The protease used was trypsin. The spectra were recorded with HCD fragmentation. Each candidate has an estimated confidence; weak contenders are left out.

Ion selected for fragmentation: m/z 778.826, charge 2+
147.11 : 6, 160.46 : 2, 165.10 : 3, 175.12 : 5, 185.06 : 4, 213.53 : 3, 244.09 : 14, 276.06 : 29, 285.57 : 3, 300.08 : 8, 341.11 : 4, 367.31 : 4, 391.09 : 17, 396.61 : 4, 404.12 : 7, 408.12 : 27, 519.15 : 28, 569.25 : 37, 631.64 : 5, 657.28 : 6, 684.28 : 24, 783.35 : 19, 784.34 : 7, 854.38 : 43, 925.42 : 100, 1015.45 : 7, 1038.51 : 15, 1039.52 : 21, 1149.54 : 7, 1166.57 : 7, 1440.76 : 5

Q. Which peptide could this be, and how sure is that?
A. DC[Carbamidomethyl]DQIAAVDAYC[Carbamidomethyl]R
Confidence: high

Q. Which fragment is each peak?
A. y(1) (175.12); y(4) (569.25); y(5) (684.28); y(6) (783.35); y(7) (854.38); y(8) (925.42); y(9) (1038.51); y(10) (1166.57); b(2) (276.06); b(3) (391.09); b(4) (519.15); y(10)-NH3 (1149.54); DQ internal (244.09); C[Carbamidomethyl]DQ internal (404.12)

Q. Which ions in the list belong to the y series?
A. y1, y4, y5, y6, y7, y8, y9 and y10.

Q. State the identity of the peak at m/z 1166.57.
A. m/z 1166.57 corresponds to y(10), i.e. the last 10 residues (QIAAVDAYCR), charge 1+.

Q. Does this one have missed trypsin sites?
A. No missed cleavages.

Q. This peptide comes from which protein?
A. Uncharacterized protein (AZI85_09445, A0A150WDL5, Bdellovibrio bacteriovorus), residues 198 to 210; it is shared, with other genes numbering 2.